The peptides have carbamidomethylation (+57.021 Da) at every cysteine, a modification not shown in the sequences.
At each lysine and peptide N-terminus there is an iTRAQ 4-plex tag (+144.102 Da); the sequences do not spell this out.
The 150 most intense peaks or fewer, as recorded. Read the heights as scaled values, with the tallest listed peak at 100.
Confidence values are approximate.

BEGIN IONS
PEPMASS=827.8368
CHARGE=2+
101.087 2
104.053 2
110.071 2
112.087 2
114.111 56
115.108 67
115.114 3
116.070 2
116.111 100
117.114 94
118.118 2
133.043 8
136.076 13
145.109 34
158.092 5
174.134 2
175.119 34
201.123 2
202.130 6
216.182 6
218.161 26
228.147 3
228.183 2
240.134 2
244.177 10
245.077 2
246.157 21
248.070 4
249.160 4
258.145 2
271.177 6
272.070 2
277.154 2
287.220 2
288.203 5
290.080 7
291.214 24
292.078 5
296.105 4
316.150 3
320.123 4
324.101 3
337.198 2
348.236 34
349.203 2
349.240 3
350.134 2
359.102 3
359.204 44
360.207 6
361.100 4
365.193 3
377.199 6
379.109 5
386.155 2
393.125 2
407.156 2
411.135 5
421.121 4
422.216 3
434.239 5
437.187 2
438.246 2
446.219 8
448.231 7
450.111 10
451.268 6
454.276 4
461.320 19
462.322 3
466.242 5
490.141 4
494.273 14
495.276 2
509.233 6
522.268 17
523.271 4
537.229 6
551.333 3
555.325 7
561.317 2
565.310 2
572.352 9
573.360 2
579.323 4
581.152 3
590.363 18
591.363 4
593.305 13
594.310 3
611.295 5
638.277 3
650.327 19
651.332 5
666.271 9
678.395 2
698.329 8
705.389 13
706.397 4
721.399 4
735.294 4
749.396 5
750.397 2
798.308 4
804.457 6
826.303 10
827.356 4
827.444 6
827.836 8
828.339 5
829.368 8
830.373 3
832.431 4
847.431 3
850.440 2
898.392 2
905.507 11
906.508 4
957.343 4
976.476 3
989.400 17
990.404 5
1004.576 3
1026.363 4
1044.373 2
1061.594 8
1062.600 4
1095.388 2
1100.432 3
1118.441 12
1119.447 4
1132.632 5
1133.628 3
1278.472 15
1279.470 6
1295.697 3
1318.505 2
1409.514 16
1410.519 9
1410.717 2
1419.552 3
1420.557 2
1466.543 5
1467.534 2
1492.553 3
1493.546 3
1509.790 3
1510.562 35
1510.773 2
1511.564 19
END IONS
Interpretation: TMCECMSCYLR
Chance of being right: 99%
PTMs: only the fixed ones | Formula: C62[13C]3H107N18[15N]O21S5 | Calculated mass: 1653.6563 Da | Explained intensity: 53% | Cleavages seen: 9 of 10 | Order not shown by the fragments: C5-M6
Peak annotations: y1 = 175.12, y2 = 288.20, y3 = 451.27, y4 = 611.30, y5 = 698.33, y7 = 989.40, y8 = 1118.44, y9 = 1278.47, y10 = 1409.51, b1 = 246.16, b2 = 377.20, b3 = 537.23, b4 = 666.27, b6 = 957.34, b7 = 1044.37, y1-NH3 = 158.09, y2-NH3 = 271.18, y3-NH3 = 434.24, y8-H2O = 1100.43, b7-H2O = 1026.36, a1 = 218.16, a2 = 349.20, a3 = 509.23, a4 = 638.28, precursor 2+ = 827.84, CMS-H2O internal = 361.10, CMS internal = 379.11, SCY-H2O internal = 393.13, SCY internal = 411.14, MCE internal = 421.12, CYL internal = 437.19, CEC internal = 450.11, MCEC internal = 581.15, immonium M = 104.05, immonium R-NH3 = 112.09, immonium C(cam) = 133.04, immonium Y = 136.08, tag ion = 145.11, reporter ion = 114.11, reporter ion = 115.11, reporter ion = 115.11, reporter ion = 116.11, reporter ion = 117.11, reporter ion isotope = 118.12, precursor 2+ isotope = 828.34, y7 isotope = 990.40, y8 isotope = 1119.45, y9 isotope = 1279.47, y10 isotope = 1410.52

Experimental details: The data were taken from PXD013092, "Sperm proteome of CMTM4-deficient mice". Sample origin: Mus musculus. The sample: material: sperm; itraq mix: Cmtm4 knockout and wild type. Digestion was done with trypsin. Note that the instrument was Q Exactive.